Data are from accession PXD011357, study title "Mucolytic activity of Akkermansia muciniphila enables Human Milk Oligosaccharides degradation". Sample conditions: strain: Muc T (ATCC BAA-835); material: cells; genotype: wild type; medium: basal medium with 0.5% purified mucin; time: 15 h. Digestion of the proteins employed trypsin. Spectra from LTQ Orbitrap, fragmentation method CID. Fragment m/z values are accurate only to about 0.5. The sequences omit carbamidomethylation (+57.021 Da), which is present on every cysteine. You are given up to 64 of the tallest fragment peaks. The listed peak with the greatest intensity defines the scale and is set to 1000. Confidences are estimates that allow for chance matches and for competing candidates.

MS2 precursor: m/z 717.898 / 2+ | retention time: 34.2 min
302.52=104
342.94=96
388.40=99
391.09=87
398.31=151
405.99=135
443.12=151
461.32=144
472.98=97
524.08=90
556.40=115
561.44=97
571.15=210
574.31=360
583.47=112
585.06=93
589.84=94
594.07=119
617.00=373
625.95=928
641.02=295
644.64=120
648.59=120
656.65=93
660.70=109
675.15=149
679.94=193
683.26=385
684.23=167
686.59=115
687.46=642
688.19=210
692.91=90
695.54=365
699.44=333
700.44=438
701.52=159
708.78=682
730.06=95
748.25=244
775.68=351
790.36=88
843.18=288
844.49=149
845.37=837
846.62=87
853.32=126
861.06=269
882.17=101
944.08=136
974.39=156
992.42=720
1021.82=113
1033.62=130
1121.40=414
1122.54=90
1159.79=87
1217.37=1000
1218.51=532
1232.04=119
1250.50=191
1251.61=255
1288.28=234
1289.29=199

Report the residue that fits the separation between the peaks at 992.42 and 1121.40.
Observed 128.98, residue mass 129.04, matched to glutamate (E).

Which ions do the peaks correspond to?
443.12 b4, 461.32 y4, 561.44 y10(2+), 574.31 y5, 625.95 y11(2+), 687.46 y6, 708.78 precursor-H2O(2+), 730.06 b7-H2O, 748.25 b7, 843.18 b8-H2O, 845.37 y8, 974.39 b9, 992.42 y9, 1121.40 y10, 1122.54 y10 13C, 1217.37 b11, 1218.51 b11 13C, 1250.50 y11

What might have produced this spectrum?
AIEEFSAIIKDAK [99%]

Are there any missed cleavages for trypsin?
1, namely after K10.